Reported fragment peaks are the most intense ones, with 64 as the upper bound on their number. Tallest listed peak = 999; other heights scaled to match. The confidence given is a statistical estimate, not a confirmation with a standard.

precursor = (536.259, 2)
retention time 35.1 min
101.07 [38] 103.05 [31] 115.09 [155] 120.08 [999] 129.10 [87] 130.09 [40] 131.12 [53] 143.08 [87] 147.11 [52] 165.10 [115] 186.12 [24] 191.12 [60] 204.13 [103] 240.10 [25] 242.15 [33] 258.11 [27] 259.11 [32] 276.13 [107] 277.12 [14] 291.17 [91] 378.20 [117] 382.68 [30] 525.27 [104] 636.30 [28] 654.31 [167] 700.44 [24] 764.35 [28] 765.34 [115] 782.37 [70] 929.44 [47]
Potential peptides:
1. AAFQEFSSGK	99%
Mods: none; Theoretical neutral mass: 1070.5033 Da; Bonds covered: 8 of 9; Source protein: Photosystem I reaction center subunit III (psaF, P31083); Organism: Synechococcus sp.; Observed mass: 1070.503 Da; Termini: one end was not made by the enzyme; Residues the ladder does not order: none
Peaks accounted for:
101.07 [38][imm. Q] 103.05 [31][?] 115.09 [155][a(2)] 120.08 [999][imm. F] 129.10 [87][y(1)-H2O] 130.09 [40][y(1)-NH3] 131.12 [53][?] 143.08 [87][b(2)] 147.11 [52][y(1)] 165.10 [115][?] 186.12 [24][y(2)-H2O] 191.12 [60][?] 204.13 [103][y(2)] 240.10 [25][internal QE-H2O] 242.15 [33][?] 258.11 [27][internal QE] 259.11 [32][internal EF-H2O] 276.13 [107][internal FQ] 277.12 [14][internal EF] 291.17 [91][y(3)] 378.20 [117][y(4)] 382.68 [30][y(7)-H2O(2+)] 525.27 [104][y(5)] 636.30 [28][y(6)-H2O] 654.31 [167][y(6)] 700.44 [24][?] 764.35 [28][y(7)-H2O] 765.34 [115][y(7)-NH3] 782.37 [70][y(7)] 929.44 [47][y(8)]

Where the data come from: The sample was sourced from Synechococcus elongatus PCC 7942 = FACHB-805. The sample: strain: PCC 7942; material: isolated thylakoid membranes; genotype: wild type; medium: BG11; treatment: growth light (40 µmol photons m-2 s-1); time: 14 days. The protease here was trypsin. Mass spectrometer: Q Exactive.